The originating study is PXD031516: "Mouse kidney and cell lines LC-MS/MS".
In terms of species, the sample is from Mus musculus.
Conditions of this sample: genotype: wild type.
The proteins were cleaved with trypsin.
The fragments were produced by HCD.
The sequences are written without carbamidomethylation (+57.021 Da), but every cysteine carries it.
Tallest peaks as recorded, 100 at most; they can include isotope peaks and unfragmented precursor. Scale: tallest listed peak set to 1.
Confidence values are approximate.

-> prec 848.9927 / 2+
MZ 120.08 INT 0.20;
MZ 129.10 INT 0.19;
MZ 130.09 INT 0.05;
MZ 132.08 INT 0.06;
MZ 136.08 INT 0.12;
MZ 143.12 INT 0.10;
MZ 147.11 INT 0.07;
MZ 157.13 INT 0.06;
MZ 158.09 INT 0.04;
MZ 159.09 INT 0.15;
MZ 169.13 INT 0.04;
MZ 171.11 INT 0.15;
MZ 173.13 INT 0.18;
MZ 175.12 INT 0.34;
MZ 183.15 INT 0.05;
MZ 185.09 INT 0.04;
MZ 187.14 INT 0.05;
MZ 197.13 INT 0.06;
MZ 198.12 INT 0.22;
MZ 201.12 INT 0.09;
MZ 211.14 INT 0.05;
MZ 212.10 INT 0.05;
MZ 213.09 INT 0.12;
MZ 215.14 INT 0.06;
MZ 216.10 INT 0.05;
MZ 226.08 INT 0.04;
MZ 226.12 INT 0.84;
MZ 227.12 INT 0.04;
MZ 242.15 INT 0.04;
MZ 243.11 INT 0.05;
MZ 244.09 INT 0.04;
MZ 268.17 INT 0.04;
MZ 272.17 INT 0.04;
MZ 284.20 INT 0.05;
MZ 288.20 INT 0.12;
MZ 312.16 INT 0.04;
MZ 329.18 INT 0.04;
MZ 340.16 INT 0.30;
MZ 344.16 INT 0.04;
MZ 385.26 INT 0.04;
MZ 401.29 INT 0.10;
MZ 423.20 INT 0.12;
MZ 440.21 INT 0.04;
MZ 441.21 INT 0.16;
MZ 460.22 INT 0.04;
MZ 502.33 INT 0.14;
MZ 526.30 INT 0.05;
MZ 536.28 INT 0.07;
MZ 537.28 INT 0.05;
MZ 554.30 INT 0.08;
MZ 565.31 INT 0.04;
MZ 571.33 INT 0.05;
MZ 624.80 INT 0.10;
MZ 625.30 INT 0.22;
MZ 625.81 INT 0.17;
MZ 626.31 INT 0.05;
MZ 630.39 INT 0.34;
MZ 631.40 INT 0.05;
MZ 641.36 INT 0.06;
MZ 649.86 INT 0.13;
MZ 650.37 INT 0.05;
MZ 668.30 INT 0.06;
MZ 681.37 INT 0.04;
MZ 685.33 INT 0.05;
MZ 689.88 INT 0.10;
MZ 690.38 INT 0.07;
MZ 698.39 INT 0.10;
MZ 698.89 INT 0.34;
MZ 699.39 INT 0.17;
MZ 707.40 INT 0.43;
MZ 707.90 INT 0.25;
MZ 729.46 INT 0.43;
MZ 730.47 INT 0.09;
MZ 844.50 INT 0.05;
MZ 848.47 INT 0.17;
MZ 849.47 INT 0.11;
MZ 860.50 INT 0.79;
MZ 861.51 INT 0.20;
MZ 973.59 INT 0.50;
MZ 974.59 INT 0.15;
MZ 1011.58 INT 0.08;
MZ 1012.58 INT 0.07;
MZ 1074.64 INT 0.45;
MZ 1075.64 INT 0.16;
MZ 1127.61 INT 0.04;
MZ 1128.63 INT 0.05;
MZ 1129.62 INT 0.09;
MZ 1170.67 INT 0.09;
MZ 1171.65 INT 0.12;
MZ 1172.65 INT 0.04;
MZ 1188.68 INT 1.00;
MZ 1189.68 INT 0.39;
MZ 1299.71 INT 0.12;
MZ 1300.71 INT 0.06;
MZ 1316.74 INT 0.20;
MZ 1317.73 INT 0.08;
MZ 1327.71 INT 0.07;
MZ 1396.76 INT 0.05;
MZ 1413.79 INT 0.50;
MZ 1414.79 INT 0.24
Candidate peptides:
* LGIPQNTLMVQTLLR (confidence 99%)
Mods: none
Calculated mass: 1695.9706 Da
Intensity explained: 74%
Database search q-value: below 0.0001
Residues whose order the peaks leave open: L1-G2
Marked peaks: 143.12 = a2; 158.09 = y1-NH3; 171.11 = b2; 175.12 = y1; 183.15 = IP-CO internal; 187.14 = TL-CO internal; 197.13 = TL-H2O internal; 198.12 = PQ-CO internal; 211.14 = IP internal; 215.14 = TL internal; 216.10 = NT internal; 226.12 = PQ internal; 227.12 = PQ internal 13C; 243.11 = QN internal; 268.17 = GIP internal; 284.20 = b3; 288.20 = y2; 329.18 = NTL internal; 340.16 = PQN internal; 344.16 = QNT internal; 401.29 = y3; 441.21 = PQNT internal; 460.22 = NTLM internal; 502.33 = y4; 554.30 = PQNTL internal; 630.39 = y5; 631.40 = y5 13C; 649.86 = y11-H2O++; 685.33 = PQNTLM internal; 698.39 = y12-H2O++; 698.89 = y12-NH3++; 699.39 = y12-NH3++ 13C; 707.40 = y12++; 707.90 = y12++ 13C; 729.46 = y6; 730.47 = y6 13C; 860.50 = y7; 861.51 = y7 13C; 973.59 = y8; 974.59 = y8 13C; 1074.64 = y9; 1075.64 = y9 13C; 1170.67 = y10-H2O; 1171.65 = y10-NH3; 1172.65 = y10-NH3 13C; 1188.68 = y10; 1189.68 = y10 13C; 1299.71 = y11-NH3; 1300.71 = y11-NH3 13C; 1316.74 = y11; 1317.73 = y11 13C; 1396.76 = y12-NH3; 1413.79 = y12; 1414.79 = y12 13C